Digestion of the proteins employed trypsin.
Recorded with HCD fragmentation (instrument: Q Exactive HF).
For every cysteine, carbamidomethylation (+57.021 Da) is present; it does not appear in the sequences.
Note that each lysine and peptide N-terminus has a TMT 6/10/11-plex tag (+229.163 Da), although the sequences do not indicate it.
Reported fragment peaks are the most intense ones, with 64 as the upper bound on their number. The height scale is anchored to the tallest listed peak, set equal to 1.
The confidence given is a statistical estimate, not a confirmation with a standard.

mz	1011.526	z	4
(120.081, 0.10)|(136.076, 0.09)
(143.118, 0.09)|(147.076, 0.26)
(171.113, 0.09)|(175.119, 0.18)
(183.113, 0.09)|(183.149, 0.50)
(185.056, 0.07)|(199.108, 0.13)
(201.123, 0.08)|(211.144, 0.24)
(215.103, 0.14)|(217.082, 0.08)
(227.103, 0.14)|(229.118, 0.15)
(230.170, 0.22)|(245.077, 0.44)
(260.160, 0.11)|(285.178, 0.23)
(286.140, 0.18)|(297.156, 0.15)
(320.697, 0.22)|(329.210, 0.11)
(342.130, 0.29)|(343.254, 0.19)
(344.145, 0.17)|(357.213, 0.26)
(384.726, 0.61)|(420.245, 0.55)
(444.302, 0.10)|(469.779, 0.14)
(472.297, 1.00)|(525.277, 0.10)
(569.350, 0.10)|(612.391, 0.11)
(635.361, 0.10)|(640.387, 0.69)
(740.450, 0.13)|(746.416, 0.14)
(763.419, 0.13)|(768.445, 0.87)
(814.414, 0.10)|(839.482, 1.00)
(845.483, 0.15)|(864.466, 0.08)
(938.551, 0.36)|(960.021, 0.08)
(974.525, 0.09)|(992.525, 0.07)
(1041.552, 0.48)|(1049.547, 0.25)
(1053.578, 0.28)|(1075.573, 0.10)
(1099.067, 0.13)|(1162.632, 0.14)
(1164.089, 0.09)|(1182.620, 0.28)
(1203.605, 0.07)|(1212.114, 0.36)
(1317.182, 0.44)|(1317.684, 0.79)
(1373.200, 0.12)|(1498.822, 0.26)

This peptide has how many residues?
Its length is 33 residues.

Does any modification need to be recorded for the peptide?
No, none.

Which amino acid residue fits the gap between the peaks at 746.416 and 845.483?
Observed 99.067, residue mass 99.068, matched to valine (V).

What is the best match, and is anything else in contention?
IEPAQAVDEVEPLPEDYYTRPVNLTEVTTLQQR
Match probability: 99%

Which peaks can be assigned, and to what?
[(175.119, "y1+"), (746.416, "y6+"), (845.483, "y7+"), (974.525, "y8+"), (1075.573, "y9+"), (1498.822, "y13+"), (960.021, "y16++"), (1041.552, "y17++"), (1099.067, "y18++"), (1212.114, "y20++"), (1317.182, "y22++"), (343.254, "b1+"), (472.297, "b2+"), (569.350, "b3+"), (640.387, "b4+"), (768.445, "b5+"), (839.482, "b6+"), (938.551, "b7+"), (1053.578, "b8+"), (1182.620, "b9+"), (1203.605, "y20-NH3++"), (1373.200, "y23-NH3++"), (444.302, "a2+"), (612.391, "a4+"), (740.450, "a5+"), (143.118, "internal AV-CO"), (171.113, "internal AV"), (183.113, "internal VT-H2O"), (183.149, "internal PL-CO"), (199.108, "internal EP-CO"), (201.123, "internal VT"), (211.144, "internal PL"), (215.103, "internal VD"), (217.082, "internal DE-CO"), (227.103, "internal EP"), (229.118, "internal EV"), (245.077, "internal DE"), (286.140, "internal AVD"), (297.156, "internal PAQ"), (342.130, "internal PED"), (344.145, "internal VDE"), (136.076, "immonium Y"), (230.170, "intact tag"), (1317.684, "y22++ M+1")]

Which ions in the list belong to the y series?
y1, y6, y7, y8, y9, y13, y16, y17, y18, y20 and y22.